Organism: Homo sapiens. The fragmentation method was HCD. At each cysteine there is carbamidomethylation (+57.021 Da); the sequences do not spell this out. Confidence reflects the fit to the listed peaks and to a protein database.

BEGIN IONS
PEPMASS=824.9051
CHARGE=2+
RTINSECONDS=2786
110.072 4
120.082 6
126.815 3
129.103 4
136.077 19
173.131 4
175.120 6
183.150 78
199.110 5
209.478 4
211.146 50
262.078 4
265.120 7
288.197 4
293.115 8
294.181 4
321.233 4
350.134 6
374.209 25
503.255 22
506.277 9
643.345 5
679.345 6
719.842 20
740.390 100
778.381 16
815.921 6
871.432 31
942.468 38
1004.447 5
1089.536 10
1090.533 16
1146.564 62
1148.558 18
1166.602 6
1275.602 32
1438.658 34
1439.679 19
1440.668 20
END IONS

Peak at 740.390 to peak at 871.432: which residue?
They sit 131.042 apart, and that matches methionine (M) (residue mass 131.040).

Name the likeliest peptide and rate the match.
{"PIYEGFAMPHSIMR": 0.99}

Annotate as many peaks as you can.
110.072  immonium H
120.082  immonium F
136.077  immonium Y
175.120  y1+
183.150  a2+
211.146  b2+
265.120  int YE-CO
293.115  int YE
350.134  int YEG
374.209  b3+
503.255  b4+
506.277  y4+
719.842  y12++
740.390  y6+
778.381  b7+
871.432  y7+
942.468  y8+
1089.536  y9+
1146.564  y10+
1275.602  y11+
1438.658  y12+

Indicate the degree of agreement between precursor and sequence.
Calculated m/z 824.9024 implies an error of +3.3 ppm.

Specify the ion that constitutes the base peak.
m/z 740.390 corresponds to y6+, i.e. the last 6 residues (PHSIMR), charge 1+.

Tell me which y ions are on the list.
y1, y4, y6, y7, y8, y9, y10, y11 and y12.

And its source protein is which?
Beta-centractin (ACTR1B, P42025), residues 169 to 182; it is shared, with other genes numbering 1.